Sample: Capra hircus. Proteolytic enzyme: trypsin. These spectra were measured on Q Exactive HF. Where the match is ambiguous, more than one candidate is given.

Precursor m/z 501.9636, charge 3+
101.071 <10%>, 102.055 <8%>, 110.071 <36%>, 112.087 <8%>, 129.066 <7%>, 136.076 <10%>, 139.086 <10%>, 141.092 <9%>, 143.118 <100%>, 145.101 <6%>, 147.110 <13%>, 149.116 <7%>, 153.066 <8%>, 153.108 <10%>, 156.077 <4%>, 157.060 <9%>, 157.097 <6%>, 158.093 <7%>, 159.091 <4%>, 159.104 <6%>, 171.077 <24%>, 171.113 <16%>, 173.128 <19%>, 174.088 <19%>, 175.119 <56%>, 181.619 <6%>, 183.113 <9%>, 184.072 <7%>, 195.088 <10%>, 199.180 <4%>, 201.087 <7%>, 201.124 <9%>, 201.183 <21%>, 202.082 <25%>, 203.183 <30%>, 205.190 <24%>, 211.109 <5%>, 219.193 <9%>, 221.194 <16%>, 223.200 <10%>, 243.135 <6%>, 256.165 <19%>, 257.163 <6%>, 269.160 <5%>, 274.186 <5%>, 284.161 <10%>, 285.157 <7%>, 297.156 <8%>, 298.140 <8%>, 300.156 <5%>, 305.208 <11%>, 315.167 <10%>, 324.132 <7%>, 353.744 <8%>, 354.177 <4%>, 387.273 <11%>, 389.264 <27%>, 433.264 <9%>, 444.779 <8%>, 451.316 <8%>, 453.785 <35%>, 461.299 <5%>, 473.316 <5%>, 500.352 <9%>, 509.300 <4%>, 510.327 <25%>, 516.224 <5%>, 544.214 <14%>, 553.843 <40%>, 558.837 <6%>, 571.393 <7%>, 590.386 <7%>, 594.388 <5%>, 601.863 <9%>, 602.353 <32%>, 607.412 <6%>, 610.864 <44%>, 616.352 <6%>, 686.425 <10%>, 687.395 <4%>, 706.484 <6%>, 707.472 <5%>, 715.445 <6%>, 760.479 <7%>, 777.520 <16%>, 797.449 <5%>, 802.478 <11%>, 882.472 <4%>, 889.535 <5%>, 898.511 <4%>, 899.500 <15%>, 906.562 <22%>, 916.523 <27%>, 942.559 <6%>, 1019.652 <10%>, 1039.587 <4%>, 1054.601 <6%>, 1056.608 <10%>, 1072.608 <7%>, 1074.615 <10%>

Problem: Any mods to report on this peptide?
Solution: Yes, as follows: acetylation on the N-terminus and an iTRAQ 8-plex tag on K10.

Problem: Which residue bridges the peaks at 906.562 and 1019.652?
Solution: Subtraction gives 113.090, which matches the residue mass of leucine or isoleucine (L/I) (113.084).

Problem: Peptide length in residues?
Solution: Residues: 11.

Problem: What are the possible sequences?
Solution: {"[Acetyl]-AGLNSLEAVK[iTRAQ8plex]R": "confident"}

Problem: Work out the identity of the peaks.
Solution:
y1: 175.119
y2: 607.412
y3: 706.484
y3++: 353.744
y4: 777.520
y4++: 389.264
y5: 906.562
y5++: 453.785
y6: 1019.652
y6++: 510.327
y7++: 553.843
y8++: 610.864
b2: 171.077
b3: 284.161
y1-NH3: 158.093
y2-NH3: 590.386
y5-NH3: 889.535
y5-H2O++: 444.779
y8-H2O++: 601.863
y8-NH3++: 602.353
b2-H2O: 153.066
a3: 256.165
int. GLN: 285.157
int. LNS-H2O: 297.156
int. EAV: 300.156
int. LNS: 315.167
immonium E: 102.055
immonium R-NH3: 112.087
cleaved tag: 305.208